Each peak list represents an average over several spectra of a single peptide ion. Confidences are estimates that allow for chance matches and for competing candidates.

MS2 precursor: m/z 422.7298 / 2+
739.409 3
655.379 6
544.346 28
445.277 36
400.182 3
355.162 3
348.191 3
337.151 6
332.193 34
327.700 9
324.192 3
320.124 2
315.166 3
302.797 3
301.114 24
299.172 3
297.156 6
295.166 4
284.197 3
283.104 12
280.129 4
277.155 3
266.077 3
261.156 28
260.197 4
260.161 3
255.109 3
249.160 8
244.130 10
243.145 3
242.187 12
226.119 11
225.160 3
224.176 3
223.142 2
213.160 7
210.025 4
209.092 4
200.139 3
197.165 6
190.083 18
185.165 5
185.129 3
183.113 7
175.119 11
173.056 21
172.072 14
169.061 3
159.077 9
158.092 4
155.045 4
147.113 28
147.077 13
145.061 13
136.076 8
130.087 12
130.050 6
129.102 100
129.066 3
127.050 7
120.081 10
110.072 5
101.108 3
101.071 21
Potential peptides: {"DGQVLANK": 0.99}
Mods: none; Elemental formula: C35H61N11O13; Calculated monoisotopic mass: 843.4450 Da; Share of listed intensity explained: 64%; Backbone bonds with an ion: 6 of 7; Source protein: Multidrug export protein EmrA (emrA, P27303); Position in protein: 351-358; Stretches of unproven order: D1-G2
Peak assignments:
739.409 3 (n/a)
655.379 6 (y6-NH3)
544.346 28 (y5)
445.277 36 (y4)
400.182 3 (b4)
355.162 3 (n/a)
348.191 3 (n/a)
337.151 6 (n/a)
332.193 34 (y3)
327.700 9 (n/a)
324.192 3 (n/a)
320.124 2 (n/a)
315.166 3 (y3-NH3)
302.797 3 (n/a)
301.114 24 (b3)
299.172 3 (int LAN)
297.156 6 (n/a)
295.166 4 (n/a)
284.197 3 (int VLA)
283.104 12 (b3-H2O)
280.129 4 (n/a)
277.155 3 (n/a)
266.077 3 (n/a)
261.156 28 (y2)
260.197 4 (n/a)
260.161 3 (n/a)
255.109 3 (n/a)
249.160 8 (n/a)
244.130 10 (y2-NH3)
243.145 3 (y2-H2O)
242.187 12 (n/a)
226.119 11 (n/a)
225.160 3 (n/a)
224.176 3 (n/a)
223.142 2 (y4++)
213.160 7 (int VL)
210.025 4 (n/a)
209.092 4 (n/a)
200.139 3 (n/a)
197.165 6 (n/a)
190.083 18 (n/a)
185.165 5 (int VL-CO)
185.129 3 (int LA)
183.113 7 (n/a)
175.119 11 (n/a)
173.056 21 (b2)
172.072 14 (n/a)
169.061 3 (n/a)
159.077 9 (n/a)
158.092 4 (n/a)
155.045 4 (b2-H2O)
147.113 28 (y1)
147.077 13 (n/a)
145.061 13 (a2)
136.076 8 (n/a)
130.087 12 (y1-NH3)
130.050 6 (n/a)
129.102 100 (y1-H2O)
129.066 3 (n/a)
127.050 7 (n/a)
120.081 10 (n/a)
110.072 5 (n/a)
101.108 3 (K immonium)
101.071 21 (Q immonium)

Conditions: This one is from Escherichia coli. How were the ions fragmented? By HCD.